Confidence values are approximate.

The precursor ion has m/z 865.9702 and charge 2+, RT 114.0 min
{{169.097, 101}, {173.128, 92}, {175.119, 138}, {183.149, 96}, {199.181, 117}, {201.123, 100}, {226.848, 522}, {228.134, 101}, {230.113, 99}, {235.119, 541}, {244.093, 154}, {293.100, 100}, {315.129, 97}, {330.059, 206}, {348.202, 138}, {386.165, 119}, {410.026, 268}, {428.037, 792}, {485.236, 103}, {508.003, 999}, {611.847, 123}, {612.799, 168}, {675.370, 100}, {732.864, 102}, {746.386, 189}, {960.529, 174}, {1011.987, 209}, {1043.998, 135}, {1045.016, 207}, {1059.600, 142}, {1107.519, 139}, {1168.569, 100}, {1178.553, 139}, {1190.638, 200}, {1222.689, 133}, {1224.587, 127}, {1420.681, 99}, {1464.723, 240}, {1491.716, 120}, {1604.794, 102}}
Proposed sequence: VEQALMVTIAGIAAGMR, probability 0.90
Modified residues: none
Elemental formula: C74H131N21O22S2
Source protein: Phosphoenolpyruvate carboxylase (ppc, Q8X743)
Protein's organism: Escherichia coli
Stretches of unproven order: V1-L5, T8-M16
Annotated peaks: 175.12 = y1, 201.12 = a2, 960.53 = y10, 1059.60 = y11, 1190.64 = y12

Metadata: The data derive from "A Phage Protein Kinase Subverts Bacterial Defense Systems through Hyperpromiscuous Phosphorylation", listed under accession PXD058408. Sample source (organism): Escherichia coli. Protease used: trypsin. Fragmentation = HCD.